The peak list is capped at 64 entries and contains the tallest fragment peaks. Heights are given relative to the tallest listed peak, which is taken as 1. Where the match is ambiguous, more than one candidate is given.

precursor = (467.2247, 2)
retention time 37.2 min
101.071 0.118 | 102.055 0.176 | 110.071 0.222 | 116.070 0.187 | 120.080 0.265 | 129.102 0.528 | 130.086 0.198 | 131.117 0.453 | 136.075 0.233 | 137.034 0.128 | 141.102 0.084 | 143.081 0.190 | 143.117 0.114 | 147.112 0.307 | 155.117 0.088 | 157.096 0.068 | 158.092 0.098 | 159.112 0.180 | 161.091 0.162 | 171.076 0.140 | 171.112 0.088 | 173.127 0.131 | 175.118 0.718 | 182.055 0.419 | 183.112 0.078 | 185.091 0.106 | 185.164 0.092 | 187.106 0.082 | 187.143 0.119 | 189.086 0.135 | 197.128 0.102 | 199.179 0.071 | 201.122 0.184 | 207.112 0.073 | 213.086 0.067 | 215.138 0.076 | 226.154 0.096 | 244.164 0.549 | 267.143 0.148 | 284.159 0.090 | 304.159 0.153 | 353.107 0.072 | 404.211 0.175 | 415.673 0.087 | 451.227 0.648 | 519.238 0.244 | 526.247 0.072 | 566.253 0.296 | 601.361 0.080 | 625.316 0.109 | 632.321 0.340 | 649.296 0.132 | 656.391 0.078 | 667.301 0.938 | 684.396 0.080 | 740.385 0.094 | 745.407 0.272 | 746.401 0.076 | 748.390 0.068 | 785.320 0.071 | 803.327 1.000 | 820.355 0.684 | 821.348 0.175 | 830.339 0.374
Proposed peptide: IH[+15.9949]TDFER [very likely]
Modified residues: oxidation on H2
Chemical formula: C40H60N12O14
Calculated monoisotopic mass: 932.4352 Da
Precursor error: -0.4 ppm
Intensity explained: 40%
Bonds covered: 6 of 6
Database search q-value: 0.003
Measured neutral mass: 932.435 Da
Stretches of unproven order: none
Explained peaks:
- imm E, 102.055
- imm H, 110.071
- imm F, 120.080
- y1-NH3+, 158.092
- y1+, 175.118
- b2+, 267.143
- y2+, 304.159
- y3+, 451.227
- y4+, 566.253
- y5-H2O+, 649.296
- y5+, 667.301
- y6-NH3+, 803.327
- y6+, 820.355

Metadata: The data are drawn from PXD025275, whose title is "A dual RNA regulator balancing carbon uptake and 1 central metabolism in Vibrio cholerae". organism=Vibrio cholerae O1 biovar El Tor str. N16961. The sample: material: cell lysate immunoprecipitate; genotype: wild type with SPA-tagged vcdP over-expression plasmid; treatment: anti-FLAG pull-down; medium: LB; time: mid-log phase. The digest was prepared with trypsin. Acquisition: HCD on Q Exactive Plus.